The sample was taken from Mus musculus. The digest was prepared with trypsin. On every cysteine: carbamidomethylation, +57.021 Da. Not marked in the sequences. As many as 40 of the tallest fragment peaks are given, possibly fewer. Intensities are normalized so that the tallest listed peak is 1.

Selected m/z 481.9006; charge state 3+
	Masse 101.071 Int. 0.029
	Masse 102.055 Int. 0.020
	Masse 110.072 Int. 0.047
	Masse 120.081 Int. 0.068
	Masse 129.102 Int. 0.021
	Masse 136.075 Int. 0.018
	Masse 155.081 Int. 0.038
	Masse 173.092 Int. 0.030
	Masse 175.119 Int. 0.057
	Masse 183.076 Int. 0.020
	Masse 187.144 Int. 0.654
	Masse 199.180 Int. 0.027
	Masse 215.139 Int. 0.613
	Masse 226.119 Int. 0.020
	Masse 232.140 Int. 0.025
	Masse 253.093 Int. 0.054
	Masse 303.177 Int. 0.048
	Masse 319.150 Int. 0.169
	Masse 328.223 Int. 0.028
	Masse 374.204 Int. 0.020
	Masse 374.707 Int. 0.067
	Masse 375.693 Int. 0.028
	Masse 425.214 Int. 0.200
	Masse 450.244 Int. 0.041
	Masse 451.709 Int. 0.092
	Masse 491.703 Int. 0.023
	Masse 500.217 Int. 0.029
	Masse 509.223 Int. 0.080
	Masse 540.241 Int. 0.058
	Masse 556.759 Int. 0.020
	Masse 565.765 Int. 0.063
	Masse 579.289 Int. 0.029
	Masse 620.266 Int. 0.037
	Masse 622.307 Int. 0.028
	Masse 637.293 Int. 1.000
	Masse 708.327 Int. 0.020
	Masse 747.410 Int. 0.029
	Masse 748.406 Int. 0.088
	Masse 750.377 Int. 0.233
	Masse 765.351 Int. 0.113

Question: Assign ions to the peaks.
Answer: 102.06 is a1, 110.07 is imm. H, 120.08 is imm. F, 173.09 is a2, 175.12 is y1, 183.08 is b2-H2O, 232.14 is y2, 303.18 is y3, 450.24 is y4, 451.71 is y8 2+, 500.22 is y9-H2O 2+, 509.22 is y9 2+, 556.76 is y10-H2O 2+, 565.77 is y10 2+, 579.29 is y5, 622.31 is y11 2+, 708.33 is y6, 765.35 is y7

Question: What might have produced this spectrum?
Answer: EALIDHGEEFAGR, 0.99
Looks chimeric with: TLIPDSYR (2+, m/z 482.76): 215.14 is b2, 328.22 is b3, 425.21 is y3, 540.24 is y4, 637.29 is y5, 750.38 is y6